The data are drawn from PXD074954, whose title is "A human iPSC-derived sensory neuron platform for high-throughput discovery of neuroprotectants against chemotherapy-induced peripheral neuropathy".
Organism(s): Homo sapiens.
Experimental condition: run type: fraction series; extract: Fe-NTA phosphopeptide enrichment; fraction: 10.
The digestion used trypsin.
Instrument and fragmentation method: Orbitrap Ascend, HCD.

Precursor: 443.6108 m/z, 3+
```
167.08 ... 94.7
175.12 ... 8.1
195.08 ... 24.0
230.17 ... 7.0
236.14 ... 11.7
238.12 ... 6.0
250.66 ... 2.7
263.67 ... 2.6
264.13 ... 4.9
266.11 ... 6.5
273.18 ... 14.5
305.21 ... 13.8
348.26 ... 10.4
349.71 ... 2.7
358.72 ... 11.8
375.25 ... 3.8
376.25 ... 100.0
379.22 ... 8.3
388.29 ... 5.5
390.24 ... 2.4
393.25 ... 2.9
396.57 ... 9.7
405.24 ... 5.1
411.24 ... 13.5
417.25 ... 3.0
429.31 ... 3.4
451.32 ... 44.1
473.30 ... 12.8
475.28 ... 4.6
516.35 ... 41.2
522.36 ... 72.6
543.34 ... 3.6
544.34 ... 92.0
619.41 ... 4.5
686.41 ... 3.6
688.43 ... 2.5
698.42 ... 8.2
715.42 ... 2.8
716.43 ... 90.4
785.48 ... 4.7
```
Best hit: (tmtpro)-APAPS(-h2o)PAK(tmtpro)
Probability correct: 0.90
Theoretical neutral mass: 1327.8109 Da
Matched intensity: 66%
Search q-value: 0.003
Protein match: Paralemmin-1 (PALM, O75781)
Location: 120-127
Taxon: Homo sapiens
Observed mass: 1327.811 Da
Matched peaks:
```
167.08 ... 94.7 internal PS(-h2o)
175.12 ... 8.1 unassigned
195.08 ... 24.0 unassigned
230.17 ... 7.0 unassigned
236.14 ... 11.7 unassigned
238.12 ... 6.0 internal APS(-h2o)
250.66 ... 2.7 unassigned
263.67 ... 2.6 unassigned
264.13 ... 4.9 internal PS(-h2o)P
266.11 ... 6.5 unassigned
273.18 ... 14.5 unassigned
305.21 ... 13.8 intact tag
348.26 ... 10.4 a1
349.71 ... 2.7 unassigned
358.72 ... 11.8 unassigned
375.25 ... 3.8 unassigned
376.25 ... 100.0 b1
379.22 ... 8.3 unassigned
388.29 ... 5.5 unassigned
390.24 ... 2.4 unassigned
393.25 ... 2.9 y5^2
396.57 ... 9.7 unassigned
405.24 ... 5.1 unassigned
411.24 ... 13.5 unassigned
417.25 ... 3.0 unassigned
429.31 ... 3.4 unassigned
451.32 ... 44.1 y1
473.30 ... 12.8 b2
475.28 ... 4.6 unassigned
516.35 ... 41.2 a3
522.36 ... 72.6 y2
543.34 ... 3.6 unassigned
544.34 ... 92.0 b3
619.41 ... 4.5 y3
686.41 ... 3.6 unassigned
688.43 ... 2.5 y4
698.42 ... 8.2 unassigned
715.42 ... 2.8 unassigned
716.43 ... 90.4 unassigned
785.48 ... 4.7 y5
```